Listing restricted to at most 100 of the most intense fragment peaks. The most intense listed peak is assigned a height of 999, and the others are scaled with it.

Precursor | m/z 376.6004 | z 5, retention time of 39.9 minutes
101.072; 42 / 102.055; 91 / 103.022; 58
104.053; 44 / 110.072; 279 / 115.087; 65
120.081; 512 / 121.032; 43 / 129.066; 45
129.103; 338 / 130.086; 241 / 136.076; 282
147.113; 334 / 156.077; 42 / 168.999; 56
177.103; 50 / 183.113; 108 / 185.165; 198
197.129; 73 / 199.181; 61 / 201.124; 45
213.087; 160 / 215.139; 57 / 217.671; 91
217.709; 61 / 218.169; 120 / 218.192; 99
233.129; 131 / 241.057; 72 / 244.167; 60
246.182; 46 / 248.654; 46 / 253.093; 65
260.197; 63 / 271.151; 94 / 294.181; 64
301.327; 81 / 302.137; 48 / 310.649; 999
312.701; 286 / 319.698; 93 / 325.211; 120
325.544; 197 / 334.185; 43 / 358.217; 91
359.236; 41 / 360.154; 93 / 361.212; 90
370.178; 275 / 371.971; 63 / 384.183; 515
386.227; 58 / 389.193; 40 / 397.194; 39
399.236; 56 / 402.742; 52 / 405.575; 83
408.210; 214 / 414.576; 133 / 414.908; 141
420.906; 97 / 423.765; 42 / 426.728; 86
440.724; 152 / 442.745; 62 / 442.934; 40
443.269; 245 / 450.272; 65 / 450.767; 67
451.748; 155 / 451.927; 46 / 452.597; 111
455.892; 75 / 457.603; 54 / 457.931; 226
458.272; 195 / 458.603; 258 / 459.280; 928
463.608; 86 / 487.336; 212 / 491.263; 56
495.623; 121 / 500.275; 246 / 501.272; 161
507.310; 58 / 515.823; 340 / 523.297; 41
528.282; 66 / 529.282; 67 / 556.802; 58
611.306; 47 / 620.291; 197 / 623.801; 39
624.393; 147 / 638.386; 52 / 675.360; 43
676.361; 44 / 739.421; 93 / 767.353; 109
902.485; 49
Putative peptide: NRHPDFLPYDHARIK
How sure: very strong, 99%
Also possible: none close
Elemental formula: C85H127N27O22
Error: +0.4 ppm
Bond coverage: 11 of 14
From protein: Receptor-type tyrosine-protein phosphatase-like N (Ptprn, Q60673)
Position in protein: 738-752
Taxon: Mus musculus
Residues the ladder does not order: N1-R2, P4-D5, A12-R13
Matched peaks:
110.072: imm(H)
120.081: imm(F)
129.103: y1-H2O
130.086: y1-NH3
136.076: imm(Y)
147.113: y1
213.087: int(PD)
253.093: int(DH)
260.197: y2
271.151: b2
302.137: b5-NH3++
310.649: b5++
312.701: y5++
360.154: int(PDF)
361.212: y6-H2O++
384.183: b6++
408.210: b3
440.724: b7++
442.745: y7-H2O++
451.748: y7++
487.336: y4
491.263: y12+++
500.275: y8++
620.291: b5
624.393: y5
739.421: y6
767.353: b6
902.485: y7

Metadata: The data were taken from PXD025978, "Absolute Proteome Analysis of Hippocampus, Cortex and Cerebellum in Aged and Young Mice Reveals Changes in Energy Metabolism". The biological material was derived from Mus musculus. Conditions of this sample: strain: C57BL/10J; extract: SDS lysate, MED FASP LysC and trypsin digest. Enzyme: trypsin. MS instrument: Q Exactive HF | fragmentation: HCD.